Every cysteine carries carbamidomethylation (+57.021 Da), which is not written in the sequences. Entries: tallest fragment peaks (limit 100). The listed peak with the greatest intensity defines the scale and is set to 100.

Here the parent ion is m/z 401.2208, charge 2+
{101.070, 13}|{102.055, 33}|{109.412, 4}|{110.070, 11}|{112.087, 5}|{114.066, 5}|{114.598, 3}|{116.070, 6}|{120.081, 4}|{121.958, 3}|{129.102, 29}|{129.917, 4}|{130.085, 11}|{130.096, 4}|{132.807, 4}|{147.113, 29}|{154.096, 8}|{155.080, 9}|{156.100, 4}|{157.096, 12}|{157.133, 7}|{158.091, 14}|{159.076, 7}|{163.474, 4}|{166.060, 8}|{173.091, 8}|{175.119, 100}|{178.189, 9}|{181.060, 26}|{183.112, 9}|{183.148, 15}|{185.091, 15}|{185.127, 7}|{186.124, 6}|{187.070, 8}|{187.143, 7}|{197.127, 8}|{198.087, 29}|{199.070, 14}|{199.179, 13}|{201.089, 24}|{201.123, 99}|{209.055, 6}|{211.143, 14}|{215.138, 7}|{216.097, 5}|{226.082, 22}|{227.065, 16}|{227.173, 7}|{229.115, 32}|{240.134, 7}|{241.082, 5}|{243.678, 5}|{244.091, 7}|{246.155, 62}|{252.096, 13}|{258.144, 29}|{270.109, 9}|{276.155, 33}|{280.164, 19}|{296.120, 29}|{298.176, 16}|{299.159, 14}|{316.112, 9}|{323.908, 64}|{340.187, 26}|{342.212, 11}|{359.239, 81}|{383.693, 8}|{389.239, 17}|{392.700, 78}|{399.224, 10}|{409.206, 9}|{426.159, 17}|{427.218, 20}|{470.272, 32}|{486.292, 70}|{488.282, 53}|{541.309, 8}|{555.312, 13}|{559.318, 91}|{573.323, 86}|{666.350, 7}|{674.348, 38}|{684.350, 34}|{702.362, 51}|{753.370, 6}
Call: VESPLEK (0.99)
Calculated monoisotopic mass: 800.4280 Da | Bond coverage: 6 of 6 | Measured neutral mass: 800.427 Da | Residues whose order the peaks leave open: none
Annotation: immonium E 102.055, y1-H2O 129.102, y1-NH3 130.085, y1 147.113, a2 201.123, b2 229.115, y2-H2O 258.144, y2 276.155, internal-SPL-H2O 280.164, internal-SPL 298.176, internal-PLE 340.187, y3 389.239, internal-ESPL 427.218, y4 486.292, y5-H2O 555.312, y5 573.323, y6-H2O 684.350, y6 702.362

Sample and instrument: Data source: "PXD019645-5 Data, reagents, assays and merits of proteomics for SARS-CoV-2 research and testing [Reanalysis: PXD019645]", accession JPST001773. Protease for the digest: trypsin. Instrument: Orbitrap Fusion Lumos.